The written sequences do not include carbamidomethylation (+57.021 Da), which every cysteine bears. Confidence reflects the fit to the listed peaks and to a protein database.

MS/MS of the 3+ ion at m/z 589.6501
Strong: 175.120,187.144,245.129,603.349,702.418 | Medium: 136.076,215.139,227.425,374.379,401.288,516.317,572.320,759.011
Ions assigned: 175.120 = y1+, 401.288 = y3+, 516.317 = y4+, 603.349 = y5+, 702.418 = y6+, 215.139 = b2+, 187.144 = a2+, 136.076 = imm(Y)
Putative IDs:
* TLYMLDTNIVSDLLR (prob. 0.90)
Calculated monoisotopic mass: 1765.9284 Da; Precursor error: +0.0 ppm; Backbone bonds with an ion: 6 of 14; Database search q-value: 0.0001; Protein match: Ribonuclease VapC (vapC, A1AZA1); Taxon: Paracoccus denitrificans; Observed mass: 1765.928 Da; Residues whose order the peaks leave open: T1-L2, Y3-I9

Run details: Species of origin: Paracoccus denitrificans PD1222. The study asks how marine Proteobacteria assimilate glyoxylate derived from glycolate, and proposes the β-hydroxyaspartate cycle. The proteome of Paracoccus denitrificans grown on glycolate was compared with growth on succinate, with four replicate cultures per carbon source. Sample conditions: strain: PD1222; material: cells; time: mid-exponential phase; extract: SDS lysate, tryptic peptides (SP3). Proteolysis was carried out with trypsin. The measurements were made on Q Exactive.